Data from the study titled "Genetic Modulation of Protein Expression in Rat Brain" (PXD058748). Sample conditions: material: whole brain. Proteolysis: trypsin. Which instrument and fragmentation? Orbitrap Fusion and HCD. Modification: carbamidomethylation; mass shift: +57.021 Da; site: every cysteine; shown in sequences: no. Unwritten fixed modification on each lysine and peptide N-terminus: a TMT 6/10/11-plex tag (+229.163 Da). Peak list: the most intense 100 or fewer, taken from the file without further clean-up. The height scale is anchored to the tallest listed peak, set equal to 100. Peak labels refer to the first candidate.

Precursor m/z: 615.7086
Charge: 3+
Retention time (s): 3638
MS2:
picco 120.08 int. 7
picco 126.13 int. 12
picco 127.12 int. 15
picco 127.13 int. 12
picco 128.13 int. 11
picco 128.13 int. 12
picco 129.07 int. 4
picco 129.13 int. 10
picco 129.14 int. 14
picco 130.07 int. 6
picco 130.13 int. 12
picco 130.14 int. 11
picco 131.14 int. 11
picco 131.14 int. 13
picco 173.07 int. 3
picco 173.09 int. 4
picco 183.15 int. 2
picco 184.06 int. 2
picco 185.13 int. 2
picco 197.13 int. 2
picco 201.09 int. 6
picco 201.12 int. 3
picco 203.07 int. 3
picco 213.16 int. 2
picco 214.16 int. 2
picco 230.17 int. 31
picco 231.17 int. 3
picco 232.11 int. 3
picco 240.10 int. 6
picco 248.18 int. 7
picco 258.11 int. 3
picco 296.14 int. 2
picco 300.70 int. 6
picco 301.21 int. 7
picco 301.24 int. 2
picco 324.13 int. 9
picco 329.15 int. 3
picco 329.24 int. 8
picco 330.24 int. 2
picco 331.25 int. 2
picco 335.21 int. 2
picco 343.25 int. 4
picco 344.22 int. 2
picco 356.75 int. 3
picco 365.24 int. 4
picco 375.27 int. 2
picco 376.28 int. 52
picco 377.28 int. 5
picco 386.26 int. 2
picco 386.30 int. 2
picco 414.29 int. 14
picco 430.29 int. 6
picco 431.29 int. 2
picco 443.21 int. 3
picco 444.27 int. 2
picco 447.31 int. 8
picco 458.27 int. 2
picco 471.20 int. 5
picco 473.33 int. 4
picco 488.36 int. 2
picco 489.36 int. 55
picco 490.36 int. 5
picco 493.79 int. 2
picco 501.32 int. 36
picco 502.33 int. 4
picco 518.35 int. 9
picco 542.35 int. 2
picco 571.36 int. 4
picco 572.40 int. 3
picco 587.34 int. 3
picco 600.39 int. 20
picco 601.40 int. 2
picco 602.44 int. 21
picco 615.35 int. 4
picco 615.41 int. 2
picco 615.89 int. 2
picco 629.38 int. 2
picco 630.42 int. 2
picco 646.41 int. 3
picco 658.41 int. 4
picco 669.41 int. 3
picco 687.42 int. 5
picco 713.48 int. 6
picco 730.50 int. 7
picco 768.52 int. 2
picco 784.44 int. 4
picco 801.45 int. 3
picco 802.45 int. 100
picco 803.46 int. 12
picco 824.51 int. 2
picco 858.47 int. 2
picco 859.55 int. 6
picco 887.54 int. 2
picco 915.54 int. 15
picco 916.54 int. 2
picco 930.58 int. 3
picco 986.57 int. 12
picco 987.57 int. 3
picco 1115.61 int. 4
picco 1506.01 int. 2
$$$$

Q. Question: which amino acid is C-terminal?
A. K, that is, lysine.

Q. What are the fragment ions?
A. tag reporter 126.13, tag reporter 127.12, tag reporter 127.13, tag reporter 128.13, tag reporter 128.13, tag reporter 129.13, tag reporter 129.14, tag reporter 130.13, tag reporter 130.14, tag reporter 131.14, tag reporter 131.14, int TA 173.09, int IA 185.13, int AE 201.09, int SD 203.07, whole tag 230.17, whole tag+i 231.17, int EQ-H2O 240.10, int EQ 258.11, a1 301.24, int AEQ 329.15, b1 329.24, b1+i 330.24, y1 376.28, y1+i 377.28, b2 430.29, b2+i 431.29, a3 473.33, y2 489.36, y2+i 490.36, b3 501.32, b3+i 502.33, a4 572.40, b4 600.39, b4+i 601.40, y3 602.44, b5-H2O 669.41, b5 687.42, y4-NH3 713.48, y4 730.50, b6-H2O 784.44, b6 802.45, b6+i 803.46, y5 859.55, a7 887.54, b7 915.54, b7+i 916.54, y6 930.58, b8 986.57, b8+i 987.57, b9 1115.61

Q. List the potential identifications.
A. VTAVSDIAEQLLK [99%]